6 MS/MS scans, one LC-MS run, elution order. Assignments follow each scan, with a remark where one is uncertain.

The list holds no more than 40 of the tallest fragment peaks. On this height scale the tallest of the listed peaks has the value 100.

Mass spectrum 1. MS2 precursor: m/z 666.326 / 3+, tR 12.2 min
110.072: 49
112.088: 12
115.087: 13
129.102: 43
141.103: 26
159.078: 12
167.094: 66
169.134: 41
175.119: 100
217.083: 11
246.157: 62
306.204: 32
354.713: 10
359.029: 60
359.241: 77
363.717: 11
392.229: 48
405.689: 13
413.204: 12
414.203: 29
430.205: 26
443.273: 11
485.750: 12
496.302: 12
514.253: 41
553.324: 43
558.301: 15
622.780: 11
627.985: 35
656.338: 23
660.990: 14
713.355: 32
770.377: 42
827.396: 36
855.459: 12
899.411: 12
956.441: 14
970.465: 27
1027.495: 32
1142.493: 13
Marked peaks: [(110.072, "imm H"), (112.088, "imm R-NH3"), (159.078, "int GT"), (175.119, "y1"), (217.083, "int TD"), (246.157, "y2"), (359.241, "y3"), (405.689, "y6-NH3++"), (413.204, "int PVTD"), (414.203, "y6++"), (430.205, "b4"), (443.273, "int GTRK"), (485.750, "b9++"), (553.324, "y4"), (558.301, "b5"), (627.985, "y16+++"), (713.355, "y5"), (827.396, "y6"), (855.459, "b8"), (956.441, "y7"), (1142.493, "y9")]
Putative IDs:
  DGTRKPVTDAENC[+57.0215]H[+57.0215]LAR: medium

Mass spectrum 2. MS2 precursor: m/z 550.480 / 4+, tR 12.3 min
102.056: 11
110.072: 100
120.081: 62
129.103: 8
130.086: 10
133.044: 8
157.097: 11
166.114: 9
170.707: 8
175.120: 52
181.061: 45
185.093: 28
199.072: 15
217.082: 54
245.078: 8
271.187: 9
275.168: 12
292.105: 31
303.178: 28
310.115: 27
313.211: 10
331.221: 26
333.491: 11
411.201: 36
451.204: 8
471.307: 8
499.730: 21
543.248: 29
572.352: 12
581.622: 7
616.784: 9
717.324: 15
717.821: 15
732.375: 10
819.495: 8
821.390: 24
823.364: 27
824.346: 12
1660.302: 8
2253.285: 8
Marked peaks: [(102.056, "imm E"), (110.072, "imm H"), (120.081, "imm F"), (133.044, "imm C(cam)"), (157.097, "int SP-CO"), (166.114, "y2++"), (175.120, "y1"), (185.093, "int SP"), (217.082, "a2"), (245.078, "b2"), (310.115, "int GDH"), (313.211, "y2-H2O"), (331.221, "y2"), (333.491, "y8+++"), (451.204, "y7++"), (499.730, "y8++"), (543.248, "y9++"), (616.784, "y10++"), (717.324, "y12++"), (717.821, "y12++ iso1"), (823.364, "y14++")]
Putative IDs:
  DEGDHPN[+0.9840]NSFSPC[+57.0215]SAHDRR: medium
  DEGDHPNN[+0.9840]SFSPC[+57.0215]SAHDRR: very low

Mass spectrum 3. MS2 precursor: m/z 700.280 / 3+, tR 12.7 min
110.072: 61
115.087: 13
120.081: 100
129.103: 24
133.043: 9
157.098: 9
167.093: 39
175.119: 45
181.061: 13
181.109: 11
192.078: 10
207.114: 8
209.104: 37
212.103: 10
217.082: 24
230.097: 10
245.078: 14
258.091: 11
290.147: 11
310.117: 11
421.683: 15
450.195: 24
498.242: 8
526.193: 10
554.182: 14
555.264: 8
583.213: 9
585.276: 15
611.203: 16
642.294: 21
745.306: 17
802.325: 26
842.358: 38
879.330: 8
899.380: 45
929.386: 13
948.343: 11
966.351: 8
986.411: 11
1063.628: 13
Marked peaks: [(110.072, "imm H"), (120.081, "imm F"), (133.043, "imm C(cam)"), (175.119, "y1"), (212.103, "int PN"), (217.082, "a2"), (230.097, "int PC[+57.0215]-CO"), (245.078, "b2"), (258.091, "int PC[+57.0215]"), (290.147, "y2"), (310.117, "int H[+57.0215]D"), (450.195, "y7++"), (526.193, "a5"), (554.182, "b5"), (555.264, "y4"), (642.294, "y5"), (802.325, "y6"), (879.330, "b8"), (899.380, "y7"), (948.343, "b9-H2O"), (966.351, "b9"), (986.411, "y8")]
Putative IDs:
  DEGDHPNNSFSPC[+57.0215]SAH[+57.0215]DR: low

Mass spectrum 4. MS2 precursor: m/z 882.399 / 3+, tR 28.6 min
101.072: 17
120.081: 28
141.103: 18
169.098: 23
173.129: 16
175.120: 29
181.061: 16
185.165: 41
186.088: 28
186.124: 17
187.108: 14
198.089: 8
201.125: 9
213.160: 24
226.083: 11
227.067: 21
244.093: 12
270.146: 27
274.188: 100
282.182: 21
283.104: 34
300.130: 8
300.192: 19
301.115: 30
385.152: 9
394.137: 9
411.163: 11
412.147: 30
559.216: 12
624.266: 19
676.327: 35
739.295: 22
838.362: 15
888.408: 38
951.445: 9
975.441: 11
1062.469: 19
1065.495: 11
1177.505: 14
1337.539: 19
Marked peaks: [(101.072, "a1"), (120.081, "imm F"), (169.098, "int SV-H2O"), (175.120, "y1"), (185.165, "int VL-CO"), (186.088, "int GQ"), (187.108, "int SV"), (213.160, "int VL"), (226.083, "b2-H2O"), (227.067, "b2-NH3"), (244.093, "b2"), (274.188, "y2"), (282.182, "int SVL-H2O"), (283.104, "b3-H2O"), (300.192, "int SVL"), (301.115, "b3"), (411.163, "b4-H2O"), (412.147, "b4-NH3"), (559.216, "b5-NH3"), (676.327, "y6"), (888.408, "y8"), (975.441, "y9"), (1062.469, "y10"), (1177.505, "y11"), (1337.539, "y12")]
Putative IDs:
  QDGQFSVLFTK[+57.0215]C[+57.0215]DSSPDSAEDVR: very low

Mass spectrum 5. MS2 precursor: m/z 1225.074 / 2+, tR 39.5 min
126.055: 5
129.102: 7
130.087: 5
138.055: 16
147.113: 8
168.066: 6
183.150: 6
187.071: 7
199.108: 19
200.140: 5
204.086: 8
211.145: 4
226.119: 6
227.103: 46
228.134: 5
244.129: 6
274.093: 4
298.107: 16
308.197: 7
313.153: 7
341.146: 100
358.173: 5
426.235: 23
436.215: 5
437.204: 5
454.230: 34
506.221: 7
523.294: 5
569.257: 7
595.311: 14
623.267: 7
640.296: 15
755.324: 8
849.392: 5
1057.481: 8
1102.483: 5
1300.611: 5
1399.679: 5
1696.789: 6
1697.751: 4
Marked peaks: [(129.102, "y1-H2O"), (130.087, "y1-NH3"), (147.113, "y1"), (187.071, "b2"), (298.107, "y2"), (623.267, "b6-NH3"), (640.296, "b6"), (755.324, "y6"), (1102.483, "y9"), (1696.789, "y15")]
Putative IDs:
  DAIPENLPPLTADFAEDKDVC[+47.9847]K: low

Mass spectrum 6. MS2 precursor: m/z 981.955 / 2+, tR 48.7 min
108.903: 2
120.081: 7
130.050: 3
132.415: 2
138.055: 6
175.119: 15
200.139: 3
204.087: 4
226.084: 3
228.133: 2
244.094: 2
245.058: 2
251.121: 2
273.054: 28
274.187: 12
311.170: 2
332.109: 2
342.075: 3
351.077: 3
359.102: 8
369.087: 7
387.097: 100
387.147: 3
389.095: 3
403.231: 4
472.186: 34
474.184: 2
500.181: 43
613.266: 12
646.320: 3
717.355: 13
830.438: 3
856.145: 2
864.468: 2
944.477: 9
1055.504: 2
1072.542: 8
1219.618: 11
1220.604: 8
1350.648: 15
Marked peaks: [(120.081, "imm F"), (175.119, "y1"), (200.139, "int NL-CO"), (226.084, "int EN-H2O"), (228.133, "int NL"), (244.094, "int EN"), (245.058, "a2"), (273.054, "b2"), (274.187, "y2"), (359.102, "a3"), (369.087, "b3-H2O"), (387.097, "b3"), (403.231, "y3"), (472.186, "a4"), (500.181, "b4"), (613.266, "b5"), (646.320, "y5"), (717.355, "y6"), (830.438, "y7"), (944.477, "y8"), (1055.504, "y9-NH3"), (1072.542, "y9"), (1219.618, "y10"), (1350.648, "y11")]
Putative IDs:
  C[+39.9949]ENLIMFQNLANEEVR: medium

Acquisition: The sample originates from Homo sapiens. Protease used: trypsin. Mass spectrometer: Q Exactive. Fragmentation method: HCD.